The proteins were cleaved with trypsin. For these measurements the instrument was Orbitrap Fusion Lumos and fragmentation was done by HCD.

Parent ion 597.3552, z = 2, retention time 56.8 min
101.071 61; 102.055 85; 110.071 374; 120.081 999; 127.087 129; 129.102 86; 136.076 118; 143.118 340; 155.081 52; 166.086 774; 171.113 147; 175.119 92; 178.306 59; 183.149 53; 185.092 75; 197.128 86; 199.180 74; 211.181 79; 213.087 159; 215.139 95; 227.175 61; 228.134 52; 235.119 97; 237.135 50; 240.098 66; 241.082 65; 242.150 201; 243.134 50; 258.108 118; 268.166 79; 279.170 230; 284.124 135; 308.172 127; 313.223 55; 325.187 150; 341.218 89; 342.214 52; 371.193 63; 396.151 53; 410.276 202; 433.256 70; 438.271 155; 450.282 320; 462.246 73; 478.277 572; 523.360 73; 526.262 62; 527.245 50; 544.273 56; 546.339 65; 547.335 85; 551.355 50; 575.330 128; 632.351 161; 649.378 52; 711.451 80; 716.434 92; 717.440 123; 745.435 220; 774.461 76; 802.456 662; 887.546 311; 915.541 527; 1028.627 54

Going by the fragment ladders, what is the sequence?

Precursor (2+) at m/z 597.3552: neutral mass 1192.696 Da.

y ions in order from the C-terminus, measured from water plus a proton (19.018):
y1 166.086: +147.068 = F
y2 279.170: +113.084 = L/I
y(n) 716.434: +437.264 = an unassigned stretch
How far from the last y ion to MH+? 477.27 = an unassigned stretch

Take a proton (1.007) as the start and read the b series from the N-terminus:
b2 171.113: +170.106 = a mass that would fit A + V, or G + L/I
b3 242.150: +71.037 = A
b4 341.218: +99.068 = V
b5 478.277: +137.059 = H
b6 575.330: +97.053 = P
b7 632.351: +57.021 = G
b8 745.435: +113.084 = L/I
b9 802.456: +57.021 = G
b10 915.541: +113.085 = L/I
b11 1028.627: +113.086 = L/I
How far from the last b ion to MH+ minus water? 147.07 = F

Reading, N- to C-terminus: [gap 170.106]AVHPGLGLLF (unresolved stretches are given as masses). L stands for leucine or isoleucine, which have the same mass.

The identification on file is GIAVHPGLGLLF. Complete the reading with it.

Gap 170.106 -> GI (170.106)
Total: 1192.697 Da calculated, 1192.696 Da from the precursor.

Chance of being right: 99%
Ion assignments: 110.07 (H immonium) | 120.08 (F immonium) | 127.09 (int. PG-CO) | 143.12 (a2) | 155.08 (int. PG) | 166.09 (y1) | 171.11 (b2) | 199.18 (int. LL-CO) | 227.18 (int. LL) | 228.13 (int. GLG) | 235.12 (int. HP) | 237.14 (int. VH) | 242.15 (b3) | 268.17 (int. PGL) | 279.17 (y2) | 308.17 (int. AVH) | 313.22 (a4) | 325.19 (int. PGLG) | 341.22 (b4) | 438.27 (int. PGLGL) | 450.28 (a5) | 478.28 (b5) | 547.34 (a6) | 551.36 (int. PGLGLL) | 575.33 (b6) | 632.35 (b7) | 716.43 (y7) | 717.44 (a8) | 745.44 (b8) | 774.46 (a9) | 802.46 (b9) | 887.55 (a10) | 915.54 (b10) | 1028.63 (b11)